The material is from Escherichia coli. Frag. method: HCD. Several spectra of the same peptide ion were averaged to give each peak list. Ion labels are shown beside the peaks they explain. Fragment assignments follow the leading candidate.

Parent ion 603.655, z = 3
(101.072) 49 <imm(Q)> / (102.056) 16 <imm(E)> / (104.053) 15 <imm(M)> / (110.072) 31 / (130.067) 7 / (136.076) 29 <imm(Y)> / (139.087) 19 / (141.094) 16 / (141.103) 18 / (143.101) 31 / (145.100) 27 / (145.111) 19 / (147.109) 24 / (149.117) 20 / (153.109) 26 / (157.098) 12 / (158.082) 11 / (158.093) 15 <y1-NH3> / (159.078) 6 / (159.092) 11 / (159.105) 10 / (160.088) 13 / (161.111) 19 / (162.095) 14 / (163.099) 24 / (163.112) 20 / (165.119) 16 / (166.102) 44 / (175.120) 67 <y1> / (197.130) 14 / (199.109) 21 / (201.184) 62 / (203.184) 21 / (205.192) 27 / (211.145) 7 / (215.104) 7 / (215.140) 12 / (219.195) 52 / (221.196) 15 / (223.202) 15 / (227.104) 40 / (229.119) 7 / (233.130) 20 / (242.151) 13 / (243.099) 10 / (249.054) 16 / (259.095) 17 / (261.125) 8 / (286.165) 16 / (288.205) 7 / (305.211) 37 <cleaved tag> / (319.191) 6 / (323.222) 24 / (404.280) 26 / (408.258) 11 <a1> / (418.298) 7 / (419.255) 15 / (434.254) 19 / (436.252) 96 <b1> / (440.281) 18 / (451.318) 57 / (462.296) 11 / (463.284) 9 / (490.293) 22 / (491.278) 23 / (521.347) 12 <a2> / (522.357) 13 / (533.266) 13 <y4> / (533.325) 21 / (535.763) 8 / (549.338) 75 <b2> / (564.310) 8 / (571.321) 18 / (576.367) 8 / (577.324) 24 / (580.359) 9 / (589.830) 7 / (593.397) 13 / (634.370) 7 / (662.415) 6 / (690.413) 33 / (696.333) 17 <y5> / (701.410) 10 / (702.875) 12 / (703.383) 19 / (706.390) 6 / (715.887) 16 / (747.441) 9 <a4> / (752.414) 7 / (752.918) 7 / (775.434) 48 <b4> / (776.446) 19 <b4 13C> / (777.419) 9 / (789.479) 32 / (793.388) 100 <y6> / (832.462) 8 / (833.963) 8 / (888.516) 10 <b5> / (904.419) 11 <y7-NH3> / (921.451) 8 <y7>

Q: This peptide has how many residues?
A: Its length is 12 residues.

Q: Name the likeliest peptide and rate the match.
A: [iTRAQ8plex]-MLPELQPYTQER (confidence 99%)

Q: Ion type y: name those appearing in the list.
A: y1, y4, y5, y6 and y7.

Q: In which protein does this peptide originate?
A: Uncharacterized protein YahJ (yahJ, P77554), residues 154 to 165.

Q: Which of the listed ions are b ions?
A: b1, b2, b4 and b5.